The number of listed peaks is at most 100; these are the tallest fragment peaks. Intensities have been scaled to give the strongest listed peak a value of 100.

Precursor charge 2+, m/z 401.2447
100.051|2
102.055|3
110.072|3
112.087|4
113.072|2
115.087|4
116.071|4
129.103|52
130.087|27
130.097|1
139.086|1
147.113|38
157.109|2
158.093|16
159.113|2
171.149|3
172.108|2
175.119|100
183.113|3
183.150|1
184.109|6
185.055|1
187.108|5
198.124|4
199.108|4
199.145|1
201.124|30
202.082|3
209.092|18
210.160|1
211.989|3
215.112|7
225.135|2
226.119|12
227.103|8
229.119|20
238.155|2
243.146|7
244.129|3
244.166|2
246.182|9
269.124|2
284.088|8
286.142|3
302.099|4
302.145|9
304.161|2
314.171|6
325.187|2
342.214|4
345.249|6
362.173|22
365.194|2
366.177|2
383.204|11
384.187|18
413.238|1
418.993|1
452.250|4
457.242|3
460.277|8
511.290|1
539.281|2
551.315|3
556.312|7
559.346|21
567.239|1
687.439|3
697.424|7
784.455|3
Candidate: NKVDVVK, 0.99
Formula: C35H64N10O11; Calculated monoisotopic mass: 800.4756 Da; Mass error: -0.9 ppm; Bond coverage: 6 of 6; Specificity: one end was not made by the enzyme
Identified fragments: y1-H2O = 129.103, y1 = 147.113, y1-NH3 = 130.087, y5 = 559.346, b2-NH3 = 226.119, y2 = 246.182, y4 = 460.277, b5 = 556.312, b2 = 243.146, y3 = 345.249, int(VDV) = 314.171, b3 = 342.214, b4 = 457.242, y6 = 687.439, b5-NH3 = 539.281, b2-H2O = 225.135, b3-NH3 = 325.187, int(VDVV) = 413.238

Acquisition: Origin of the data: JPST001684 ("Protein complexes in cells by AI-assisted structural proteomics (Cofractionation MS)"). Source organism: Bacillus subtilis subsp. subtilis str. 168. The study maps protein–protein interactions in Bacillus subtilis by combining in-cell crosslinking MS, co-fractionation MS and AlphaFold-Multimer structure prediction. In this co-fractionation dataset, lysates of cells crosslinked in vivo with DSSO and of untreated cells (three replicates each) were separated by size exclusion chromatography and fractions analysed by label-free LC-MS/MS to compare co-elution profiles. Recorded for this sample: strain: 168. The protease used was trypsin. Acquisition instrument: Q Exactive.